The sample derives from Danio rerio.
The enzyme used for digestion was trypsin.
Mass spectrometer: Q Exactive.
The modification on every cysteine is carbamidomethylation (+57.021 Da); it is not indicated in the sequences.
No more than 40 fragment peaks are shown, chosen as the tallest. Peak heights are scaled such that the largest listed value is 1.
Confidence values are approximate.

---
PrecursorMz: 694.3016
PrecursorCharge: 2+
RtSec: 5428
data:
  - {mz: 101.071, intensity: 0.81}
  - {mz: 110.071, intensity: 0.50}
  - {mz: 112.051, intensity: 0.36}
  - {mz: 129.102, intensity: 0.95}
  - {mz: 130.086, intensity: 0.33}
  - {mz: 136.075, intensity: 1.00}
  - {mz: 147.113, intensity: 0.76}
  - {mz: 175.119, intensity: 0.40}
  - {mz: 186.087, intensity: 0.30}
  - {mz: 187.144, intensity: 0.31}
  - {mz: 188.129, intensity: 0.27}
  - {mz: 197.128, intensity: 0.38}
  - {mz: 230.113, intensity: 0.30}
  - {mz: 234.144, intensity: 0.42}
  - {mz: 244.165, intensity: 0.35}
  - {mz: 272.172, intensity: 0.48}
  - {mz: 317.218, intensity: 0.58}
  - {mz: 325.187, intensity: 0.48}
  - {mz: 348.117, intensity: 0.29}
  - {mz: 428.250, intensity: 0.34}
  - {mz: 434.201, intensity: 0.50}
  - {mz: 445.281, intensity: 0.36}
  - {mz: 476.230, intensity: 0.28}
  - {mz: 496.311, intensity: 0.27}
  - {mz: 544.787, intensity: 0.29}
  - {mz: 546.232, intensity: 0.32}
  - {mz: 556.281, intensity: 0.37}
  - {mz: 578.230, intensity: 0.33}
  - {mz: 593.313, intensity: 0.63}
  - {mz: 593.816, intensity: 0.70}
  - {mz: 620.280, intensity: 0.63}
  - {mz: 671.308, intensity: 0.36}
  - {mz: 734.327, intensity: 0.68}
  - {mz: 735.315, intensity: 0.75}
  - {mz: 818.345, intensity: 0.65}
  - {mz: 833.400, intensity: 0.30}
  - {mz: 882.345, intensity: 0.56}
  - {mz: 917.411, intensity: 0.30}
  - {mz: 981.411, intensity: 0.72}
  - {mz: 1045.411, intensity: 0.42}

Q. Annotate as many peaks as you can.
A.
y1 +R	175.119
y2 +P	272.172
y4 +GM[Oxidation]	476.230
y6 +GS	620.280
y7 +D	735.315
y8 +M[Oxidation]	882.345
y9 +Y	1045.411
y5-NH3	546.232
y6-CH4SO	556.281
y7-CH4SO	671.308
y8-CH4SO	818.345
y9-CH4SO	981.411
y10-H2O(2+)	578.230
b2-H2O	197.128
b3-H2O	325.187
a2	187.144
imm Q	101.071
imm Y	136.075

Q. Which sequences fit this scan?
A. LTQYM[Oxidation]DGSGM[Oxidation]PR (almost certain, 99%)

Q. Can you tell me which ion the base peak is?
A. The signal at m/z 136.075 is annotated imm Y: the immonium ion of tyrosine.

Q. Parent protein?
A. Calcium/calmodulin-dependent protein kinase type II delta 2 chain (camk2d2, Q6DGS3), residues 510 to 521.

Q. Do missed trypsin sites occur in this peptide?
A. It has none.

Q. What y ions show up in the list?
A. y1, y2, y4, y6, y7, y8 and y9.